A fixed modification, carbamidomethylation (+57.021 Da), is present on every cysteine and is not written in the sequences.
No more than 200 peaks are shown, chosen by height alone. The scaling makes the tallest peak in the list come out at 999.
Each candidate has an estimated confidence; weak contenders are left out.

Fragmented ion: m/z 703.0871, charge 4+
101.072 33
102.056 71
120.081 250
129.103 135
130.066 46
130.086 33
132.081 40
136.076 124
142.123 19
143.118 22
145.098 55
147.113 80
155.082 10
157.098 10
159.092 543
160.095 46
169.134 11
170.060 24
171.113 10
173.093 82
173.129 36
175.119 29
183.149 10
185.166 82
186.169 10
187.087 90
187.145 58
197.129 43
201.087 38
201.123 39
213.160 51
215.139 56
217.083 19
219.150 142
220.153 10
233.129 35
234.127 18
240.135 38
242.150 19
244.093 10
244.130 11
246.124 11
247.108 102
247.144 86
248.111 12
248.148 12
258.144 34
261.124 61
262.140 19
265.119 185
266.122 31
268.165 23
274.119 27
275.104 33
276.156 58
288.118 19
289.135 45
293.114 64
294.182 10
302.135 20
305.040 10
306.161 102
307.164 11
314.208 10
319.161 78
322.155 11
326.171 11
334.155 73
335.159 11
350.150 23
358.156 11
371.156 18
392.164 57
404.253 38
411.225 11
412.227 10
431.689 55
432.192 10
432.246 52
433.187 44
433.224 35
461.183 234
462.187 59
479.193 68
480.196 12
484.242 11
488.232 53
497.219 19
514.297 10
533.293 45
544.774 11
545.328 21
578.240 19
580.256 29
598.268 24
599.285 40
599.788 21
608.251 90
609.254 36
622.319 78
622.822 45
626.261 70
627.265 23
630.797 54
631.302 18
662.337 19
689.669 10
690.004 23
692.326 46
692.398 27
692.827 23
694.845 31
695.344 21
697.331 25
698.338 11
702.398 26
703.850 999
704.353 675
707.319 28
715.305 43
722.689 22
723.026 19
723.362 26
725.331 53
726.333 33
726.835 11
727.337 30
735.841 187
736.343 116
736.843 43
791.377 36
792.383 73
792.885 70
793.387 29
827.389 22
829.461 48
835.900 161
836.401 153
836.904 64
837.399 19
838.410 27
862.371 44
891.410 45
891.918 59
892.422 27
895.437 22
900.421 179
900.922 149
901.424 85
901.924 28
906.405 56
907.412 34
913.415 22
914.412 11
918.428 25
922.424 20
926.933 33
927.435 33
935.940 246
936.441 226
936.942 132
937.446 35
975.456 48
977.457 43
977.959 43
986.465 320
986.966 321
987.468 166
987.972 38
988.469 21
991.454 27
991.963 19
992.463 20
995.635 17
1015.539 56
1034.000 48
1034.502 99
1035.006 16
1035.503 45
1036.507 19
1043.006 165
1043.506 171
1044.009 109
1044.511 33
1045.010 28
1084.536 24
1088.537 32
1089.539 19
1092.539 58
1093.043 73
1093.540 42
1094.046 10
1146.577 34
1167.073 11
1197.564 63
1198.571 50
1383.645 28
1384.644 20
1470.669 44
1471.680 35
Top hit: EYWFVLTAESLSWYKDEEEKEK [99%]
Modifications: none
Share of listed intensity explained: 68%
Backbone bonds with an ion: 20 of 21
Protein: Dynamin-2 (DNM2, P50570)
Species: Homo sapiens
Fragment matches:
102.056	a1+
120.081	Imm-F
129.103	y1-H2O+
130.086	y1-NH3+
136.076	Imm-Y
145.098	internal-TA-CO
147.113	y1+
155.082	internal-TA-H2O
159.092	Imm-W
160.095	Imm-W 13C
173.093	internal-TA
173.129	internal-SL-CO
185.166	internal-VL-CO
186.169	internal-VL-CO 13C
187.145	internal-LT-CO
197.129	internal-LT-H2O
201.087	internal-AE
201.123	internal-SL
213.160	internal-VL
215.139	internal-LT
217.083	internal-ES
219.150	internal-FV-CO
220.153	internal-FV-CO 13C
244.130	internal-KD
246.124	internal-SW-CO
247.144	internal-FV
248.148	internal-FV 13C
258.144	y2-H2O+
265.119	a2+
266.122	a2+ 13C
274.119	internal-SW
275.104	b2-H2O+
276.156	y2+
288.118	internal-AES
293.114	b2+
302.135	internal-TAE
306.161	internal-WF-CO
307.164	internal-WF-CO 13C
314.208	internal-VLT
322.155	internal-YW-CO
334.155	internal-WF
335.159	internal-WF 13C
350.150	internal-YW
404.253	y3+
433.224	internal-WFV
461.183	b3-H2O+
462.187	b3-H2O+ 13C
479.193	b3+
480.196	b3+ 13C
497.219	internal-YWF
533.293	y4+
598.268	a4+
599.285	y9++
599.788	y9++ 13C
608.251	b4-H2O+
609.254	b4-H2O+ 13C
626.261	b4+
627.265	b4+ 13C
662.337	y5+
692.326	y10++
692.827	y10++ 13C
697.331	a5+
698.338	a5+ 13C
707.319	b5-H2O+
725.331	b5+
726.333	b5+ 13C
727.337	b5+ 13C2
735.841	y11++
736.343	y11++ 13C
736.843	y11++ 13C2
791.377	y6+
792.383	y12++
792.885	y12++ 13C
793.387	y12++ 13C2
827.389	y13-NH3++
835.900	y13++
836.401	y13++ 13C
836.904	y13++ 13C2
837.399	y13++ 13C3
838.410	b6+
891.410	y14-H2O++
891.918	y14-H2O++ 13C
892.422	y14-H2O++ 13C2
900.421	y14++
900.922	y14++ 13C
901.424	y14++ 13C2
901.924	y14++ 13C3
906.405	y7+
907.412	y7+ 13C
926.933	y15-H2O++
927.435	y15-H2O++ 13C
935.940	y15++
936.441	y15++ 13C
936.942	y15++ 13C2
937.446	y15++ 13C3
977.457	y16-H2O++
977.959	y16-H2O++ 13C
986.465	y16++
986.966	y16++ 13C
987.468	y16++ 13C2
987.972	y16++ 13C3
1034.000	y17-H2O++
1034.502	y8+
1035.503	y8+ 13C
1036.507	y8+ 13C2
1043.006	y17++
1043.506	y17++ 13C
1044.009	y17++ 13C2
1044.511	y17++ 13C3
1092.539	y18++
1093.043	y18++ 13C
1093.540	y18++ 13C2
1094.046	y18++ 13C3
1197.564	y9+
1198.571	y9+ 13C
1383.645	y10+
1384.644	y10+ 13C
1470.669	y11+
1471.680	y11+ 13C

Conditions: The sample was taken from Homo sapiens. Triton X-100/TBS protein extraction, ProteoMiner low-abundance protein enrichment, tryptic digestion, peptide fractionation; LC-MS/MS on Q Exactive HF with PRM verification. The sample: material: kidney tissue; method: LC-MS/MS, Q Exactive HF. Digestion protease: trypsin. Which fragmentation method? HCD.